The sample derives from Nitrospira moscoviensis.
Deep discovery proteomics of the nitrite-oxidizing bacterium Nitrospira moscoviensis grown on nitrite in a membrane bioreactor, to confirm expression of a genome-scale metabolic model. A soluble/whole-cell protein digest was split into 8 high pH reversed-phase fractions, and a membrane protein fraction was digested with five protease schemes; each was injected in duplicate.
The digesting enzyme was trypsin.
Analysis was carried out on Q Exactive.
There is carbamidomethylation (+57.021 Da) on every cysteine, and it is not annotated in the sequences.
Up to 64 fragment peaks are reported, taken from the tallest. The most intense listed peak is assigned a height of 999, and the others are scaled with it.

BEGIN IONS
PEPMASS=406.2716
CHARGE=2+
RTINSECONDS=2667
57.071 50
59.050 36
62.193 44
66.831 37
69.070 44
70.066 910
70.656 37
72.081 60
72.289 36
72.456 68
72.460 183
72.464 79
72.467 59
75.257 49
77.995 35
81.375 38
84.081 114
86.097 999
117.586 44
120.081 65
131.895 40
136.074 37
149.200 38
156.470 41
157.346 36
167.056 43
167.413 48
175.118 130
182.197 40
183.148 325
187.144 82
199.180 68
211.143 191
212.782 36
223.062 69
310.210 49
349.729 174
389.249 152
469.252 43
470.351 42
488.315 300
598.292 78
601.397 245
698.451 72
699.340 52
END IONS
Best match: LPLVLTR (secure)
Mods: none
Explained intensity: 67%
Bonds covered: 5 of 6
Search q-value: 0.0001
Source protein: Protein NO VEIN C-terminal domain-containing protein (NITMOv2_2043, A0A0K2GBY8)
Residues: 397-403
Species: Nitrospira moscoviensis
Order not fixed by the main ion series: L5-T6
Annotated peaks:
m/z 175.118: y1
m/z 389.249: y3
m/z 488.315: y4
m/z 601.397: y5
m/z 698.451: y6
m/z 349.729: y6(2+)
m/z 211.143: b2
m/z 183.148: a2
m/z 310.210: int PLV
m/z 70.066: imm P
m/z 72.081: imm V
m/z 86.097: imm L/I